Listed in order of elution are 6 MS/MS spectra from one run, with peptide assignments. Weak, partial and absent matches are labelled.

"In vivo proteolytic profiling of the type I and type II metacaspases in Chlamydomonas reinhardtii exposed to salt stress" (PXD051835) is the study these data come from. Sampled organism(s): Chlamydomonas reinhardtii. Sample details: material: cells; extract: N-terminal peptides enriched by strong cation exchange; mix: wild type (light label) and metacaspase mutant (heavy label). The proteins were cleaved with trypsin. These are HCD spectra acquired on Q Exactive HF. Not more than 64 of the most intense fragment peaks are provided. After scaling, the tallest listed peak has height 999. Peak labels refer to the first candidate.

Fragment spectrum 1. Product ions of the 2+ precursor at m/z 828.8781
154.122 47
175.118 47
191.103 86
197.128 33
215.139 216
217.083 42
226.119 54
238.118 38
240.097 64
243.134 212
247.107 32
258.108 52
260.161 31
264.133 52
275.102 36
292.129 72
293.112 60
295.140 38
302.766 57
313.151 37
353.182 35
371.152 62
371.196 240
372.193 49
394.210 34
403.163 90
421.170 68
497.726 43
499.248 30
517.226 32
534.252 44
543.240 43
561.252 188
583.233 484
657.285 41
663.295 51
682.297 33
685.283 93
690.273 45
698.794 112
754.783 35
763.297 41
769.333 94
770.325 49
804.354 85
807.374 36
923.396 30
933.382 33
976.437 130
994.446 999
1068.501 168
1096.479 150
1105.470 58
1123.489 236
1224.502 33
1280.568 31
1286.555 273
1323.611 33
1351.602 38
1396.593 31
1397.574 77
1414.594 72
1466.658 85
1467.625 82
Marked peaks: -
Best hit: no reliable match

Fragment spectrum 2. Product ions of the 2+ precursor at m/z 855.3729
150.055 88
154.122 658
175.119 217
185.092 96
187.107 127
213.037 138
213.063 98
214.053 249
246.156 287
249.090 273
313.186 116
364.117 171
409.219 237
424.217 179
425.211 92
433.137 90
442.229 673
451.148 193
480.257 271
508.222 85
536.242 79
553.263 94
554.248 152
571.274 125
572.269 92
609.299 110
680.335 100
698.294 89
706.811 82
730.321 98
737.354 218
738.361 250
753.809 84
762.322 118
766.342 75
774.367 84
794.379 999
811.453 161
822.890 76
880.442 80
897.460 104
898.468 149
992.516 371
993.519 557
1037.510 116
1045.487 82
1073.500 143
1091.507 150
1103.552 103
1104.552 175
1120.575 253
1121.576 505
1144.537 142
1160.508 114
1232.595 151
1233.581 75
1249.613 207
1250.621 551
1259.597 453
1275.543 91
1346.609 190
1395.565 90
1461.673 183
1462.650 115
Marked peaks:
y2 +AP: 187.107
y11: 1091.507
y13 +PA: 1259.597
b2 +TM[+15.9949]: 249.090
b3 +D: 364.117
b4 +S: 451.148
y11-H2O: 1073.500
y12-H2O: 1144.537
b2-CH4SO: 185.092
b4-H2O: 433.137
Best hit: TM[+15.9949]DSPAGGLQLDGNQAP with a sodium ion in place of a proton (+21.982 Da) (unlocalised) (40%)

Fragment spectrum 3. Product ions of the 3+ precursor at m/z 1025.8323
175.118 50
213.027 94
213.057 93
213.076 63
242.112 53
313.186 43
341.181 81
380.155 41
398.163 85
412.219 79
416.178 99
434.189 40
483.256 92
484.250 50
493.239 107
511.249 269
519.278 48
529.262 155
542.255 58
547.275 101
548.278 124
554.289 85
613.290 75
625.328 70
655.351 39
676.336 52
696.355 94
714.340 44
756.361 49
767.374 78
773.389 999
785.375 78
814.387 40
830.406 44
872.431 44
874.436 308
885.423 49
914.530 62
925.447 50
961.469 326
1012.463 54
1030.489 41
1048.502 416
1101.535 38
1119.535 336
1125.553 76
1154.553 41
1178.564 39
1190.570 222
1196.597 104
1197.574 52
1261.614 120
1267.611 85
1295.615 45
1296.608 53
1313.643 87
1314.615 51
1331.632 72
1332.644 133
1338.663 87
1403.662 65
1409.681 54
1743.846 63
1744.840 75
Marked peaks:
y1 +R: 175.118
y5: 548.278
y7 +GA: 676.336
y8 +P: 773.389
y9 +T: 874.436
y10 +S: 961.469
y11 +S: 1048.502
y12 +A: 1119.535
y13 +A: 1190.570
y14 +A: 1261.614
y15 +A: 1332.644
y20: 1743.846
y20^2+: 872.431
b5: 434.189
b6 +I: 547.275
b16: 1331.632
y8-NH3: 756.361
y11-H2O: 1030.489
y12-H2O: 1101.535
b3-H2O: 242.112
b5-H2O: 416.178
b6-H2O: 529.262
b9-H2O: 814.387
b10-H2O: 885.423
b16-H2O: 1313.643
a6: 519.278
internal-VAAA: 313.186
internal-ATAP: 341.181
internal-PSGVA: 412.219
internal-PSGVAA: 483.256
y20 isotope: 1744.840
Best hit: ASTSSIPTSAGGAATAPSGVAAAAASSTPGASANTR selected as M+1 (90%)
Share of listed intensity explained: 65%
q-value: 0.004

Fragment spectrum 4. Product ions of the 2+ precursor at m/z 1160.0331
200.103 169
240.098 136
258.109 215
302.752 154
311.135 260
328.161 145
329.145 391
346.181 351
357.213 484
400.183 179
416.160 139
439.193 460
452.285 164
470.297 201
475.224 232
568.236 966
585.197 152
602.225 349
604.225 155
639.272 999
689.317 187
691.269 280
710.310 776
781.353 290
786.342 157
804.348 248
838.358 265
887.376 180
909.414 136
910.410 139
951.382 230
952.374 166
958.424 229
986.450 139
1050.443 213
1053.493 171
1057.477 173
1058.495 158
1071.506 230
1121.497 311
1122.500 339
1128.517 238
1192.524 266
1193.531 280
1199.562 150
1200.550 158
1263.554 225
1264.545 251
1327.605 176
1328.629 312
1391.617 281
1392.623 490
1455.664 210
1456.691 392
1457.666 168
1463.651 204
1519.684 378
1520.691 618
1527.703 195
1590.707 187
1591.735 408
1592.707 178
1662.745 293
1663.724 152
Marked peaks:
y4: 346.181
y5 +E: 475.224
y7 +DV: 689.317
y8 +D: 804.348
y9 +M[+15.9949]: 951.382
y10 +V: 1050.443
y11 +A: 1121.497
y12 +A: 1192.524
y13 +A: 1263.554
y15 +GA: 1391.617
y17 +GA: 1519.684
y18 +A: 1590.707
b2 +Q[+0.9840]Q: 258.109
b3 +A: 329.145
y8-H2O: 786.342
y13-CH4SO: 1199.562
y22-H2O^2+: 986.450
b2-H2O: 240.098
b3-H2O: 311.135
b4-H2O: 439.193
b5-H2O: 568.236
b6-H2O: 639.272
b7-H2O: 710.310
b8-H2O: 781.353
b9-H2O: 838.358
b10-H2O: 909.414
internal-QA: 200.103
internal-QAQ: 328.161
internal-AQEA: 400.183
b10-H2O isotope: 910.410
y11 isotope: 1122.500
y12 isotope: 1193.531
y15 isotope: 1392.623
y17 isotope: 1520.691
Best hit: Q[+0.9840]QAQEAAAGAGAAAAVM[+15.9949]DDVEGGGR selected as M+1 (75%) or QQAQEAAAGAGAAAAVM[+15.9949]DDVEGGGR selected as M+2 (15%)
The extra dalton could be deamidation or an isotope peak.

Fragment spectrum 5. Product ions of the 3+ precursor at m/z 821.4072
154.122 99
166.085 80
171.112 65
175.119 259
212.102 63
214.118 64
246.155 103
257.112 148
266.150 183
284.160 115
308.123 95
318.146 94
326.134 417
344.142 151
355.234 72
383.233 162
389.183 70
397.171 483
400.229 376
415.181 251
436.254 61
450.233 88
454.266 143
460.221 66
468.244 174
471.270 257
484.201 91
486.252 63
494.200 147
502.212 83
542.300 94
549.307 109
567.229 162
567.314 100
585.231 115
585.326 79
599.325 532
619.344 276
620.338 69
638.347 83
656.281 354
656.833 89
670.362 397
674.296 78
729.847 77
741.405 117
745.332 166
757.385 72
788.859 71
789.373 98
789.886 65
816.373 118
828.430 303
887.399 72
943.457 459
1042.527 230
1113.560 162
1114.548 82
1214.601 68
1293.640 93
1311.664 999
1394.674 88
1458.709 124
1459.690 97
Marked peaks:
y1 +R: 175.119
b9: 757.385
b12 +TSP: 1042.527
b13 +A: 1113.560
b18: 1458.709
y5-NH3: 585.326
Best hit: AQSAAGTAVTSPASGGSGLAESLAWGR selected as M+2 (25%) or ERHRHSGAAGGLDPMAELAM[+15.9949]LAR (15%)
The fragments do not clearly separate these candidates.

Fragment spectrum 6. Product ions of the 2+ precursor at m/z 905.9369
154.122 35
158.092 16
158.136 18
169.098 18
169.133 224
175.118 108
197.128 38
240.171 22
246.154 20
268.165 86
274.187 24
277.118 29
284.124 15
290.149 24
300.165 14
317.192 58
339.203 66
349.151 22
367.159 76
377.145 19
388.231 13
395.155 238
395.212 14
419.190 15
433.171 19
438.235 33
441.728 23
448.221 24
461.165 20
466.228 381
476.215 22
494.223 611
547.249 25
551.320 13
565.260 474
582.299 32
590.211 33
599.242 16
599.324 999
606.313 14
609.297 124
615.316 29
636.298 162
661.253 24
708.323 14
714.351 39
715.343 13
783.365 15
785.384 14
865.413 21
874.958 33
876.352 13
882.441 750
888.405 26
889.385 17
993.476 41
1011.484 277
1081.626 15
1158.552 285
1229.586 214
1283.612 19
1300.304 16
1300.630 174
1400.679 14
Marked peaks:
y1 +R: 175.118
y2 +V: 274.187
y3 +N: 388.231
y5 +PN: 599.324
y6 +D: 714.351
y7 +A: 785.384
y8 +P: 882.441
y8^2+: 441.728
y9 +E: 1011.484
y10 +F: 1158.552
y11 +A: 1229.586
y12 +A: 1300.630
y1-NH3: 158.092
y8-NH3: 865.413
y9-H2O: 993.476
y12-NH3: 1283.612
b4-NH3: 395.155
b5-NH3: 494.223
b6-NH3: 565.260
b7-NH3: 636.298
b8-NH3: 783.365
internal-AP: 169.098
internal-PV-CO: 169.133
internal-PV: 197.128
internal-APV: 268.165
internal-FE: 277.118
internal-DAP: 284.124
internal-AAF: 290.149
internal-APVA: 339.203
internal-AAFE: 419.190
internal-PVAAFE: 615.316
Best hit: QDAPVAAFEPADPNNVR (99%)
Share of listed intensity explained: 80%